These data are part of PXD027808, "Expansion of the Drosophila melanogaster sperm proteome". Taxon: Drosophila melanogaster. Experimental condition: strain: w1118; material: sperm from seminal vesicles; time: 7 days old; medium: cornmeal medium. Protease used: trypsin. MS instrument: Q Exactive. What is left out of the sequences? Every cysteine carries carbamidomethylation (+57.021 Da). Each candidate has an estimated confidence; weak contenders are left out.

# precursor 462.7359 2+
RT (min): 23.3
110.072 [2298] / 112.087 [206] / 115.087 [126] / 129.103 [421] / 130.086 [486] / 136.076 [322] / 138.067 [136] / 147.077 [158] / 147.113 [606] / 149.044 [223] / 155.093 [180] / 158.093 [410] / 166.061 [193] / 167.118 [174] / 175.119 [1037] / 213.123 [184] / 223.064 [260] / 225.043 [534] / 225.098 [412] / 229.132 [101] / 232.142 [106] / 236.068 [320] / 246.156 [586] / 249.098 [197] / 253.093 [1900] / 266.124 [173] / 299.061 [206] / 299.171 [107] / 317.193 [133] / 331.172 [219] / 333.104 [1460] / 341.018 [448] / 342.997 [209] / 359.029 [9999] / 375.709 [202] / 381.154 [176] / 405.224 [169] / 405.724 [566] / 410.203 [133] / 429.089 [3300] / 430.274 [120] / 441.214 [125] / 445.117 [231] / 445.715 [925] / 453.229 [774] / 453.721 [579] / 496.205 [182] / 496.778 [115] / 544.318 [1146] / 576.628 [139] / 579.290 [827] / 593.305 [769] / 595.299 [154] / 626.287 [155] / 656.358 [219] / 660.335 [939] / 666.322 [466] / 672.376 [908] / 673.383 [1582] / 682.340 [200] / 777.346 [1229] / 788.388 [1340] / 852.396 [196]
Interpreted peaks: [(175.119, "y1"), (246.156, "y2"), (317.193, "y3"), (430.274, "y4"), (544.318, "y5"), (672.376, "y6"), (405.224, "y7++"), (253.093, "b2"), (381.154, "b3"), (158.093, "y1-NH3"), (229.132, "y2-NH3"), (225.098, "a2"), (299.171, "internal-NLA"), (110.072, "H immonium"), (112.087, "R-NH3 immonium")]
Top hit: DHQNLAAR
Assignment confidence: firm, 99%
Modified residues: none; Error: -0.1 ppm; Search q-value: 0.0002; Protein: GH27858p (Dmel\CG3345, Q9VPM3); Species: Drosophila melanogaster; Residues the ladder does not order: none